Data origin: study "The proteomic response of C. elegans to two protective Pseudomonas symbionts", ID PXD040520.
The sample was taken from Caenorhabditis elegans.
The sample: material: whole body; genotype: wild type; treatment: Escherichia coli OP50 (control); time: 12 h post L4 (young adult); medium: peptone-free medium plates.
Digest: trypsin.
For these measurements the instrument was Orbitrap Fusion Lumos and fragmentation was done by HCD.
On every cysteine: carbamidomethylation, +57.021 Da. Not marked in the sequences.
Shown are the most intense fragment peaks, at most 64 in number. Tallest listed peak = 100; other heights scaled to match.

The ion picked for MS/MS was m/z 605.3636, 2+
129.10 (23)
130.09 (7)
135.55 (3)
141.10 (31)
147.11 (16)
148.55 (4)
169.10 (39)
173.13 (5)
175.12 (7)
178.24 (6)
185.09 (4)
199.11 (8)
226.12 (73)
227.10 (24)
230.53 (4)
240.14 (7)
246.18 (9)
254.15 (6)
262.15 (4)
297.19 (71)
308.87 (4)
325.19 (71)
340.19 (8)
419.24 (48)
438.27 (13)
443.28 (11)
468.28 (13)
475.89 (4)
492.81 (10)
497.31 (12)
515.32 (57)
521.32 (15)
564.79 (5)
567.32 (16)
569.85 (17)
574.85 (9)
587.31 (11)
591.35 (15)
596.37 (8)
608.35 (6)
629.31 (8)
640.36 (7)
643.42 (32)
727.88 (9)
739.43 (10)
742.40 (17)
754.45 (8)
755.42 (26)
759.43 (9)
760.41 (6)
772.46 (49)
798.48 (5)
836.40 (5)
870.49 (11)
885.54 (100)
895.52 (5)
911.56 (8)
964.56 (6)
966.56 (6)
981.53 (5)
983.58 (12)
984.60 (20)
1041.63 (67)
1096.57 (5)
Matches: {"(+26.02)-AAGVLEKPATVK": "medium, 75%"}
Neutral mass: 1208.713 Da
Fragment annotation: y1-H2O (129.10), y1-NH3 (130.09), a2 (141.10), y1 (147.11), b2 (169.10), b3 (226.12), y2 (246.18), a4 (297.19), b4 (325.19), b5 (438.27), y8++ (443.28), internal LEKP (468.28), y9++ (492.81), y5-H2O (497.31), y5 (515.32), y10++ (521.32), b6 (567.32), y6 (643.42), y7-H2O (754.45), y7 (772.46), y8 (885.54), b10 (964.56), y9 (984.60), y10 (1041.63)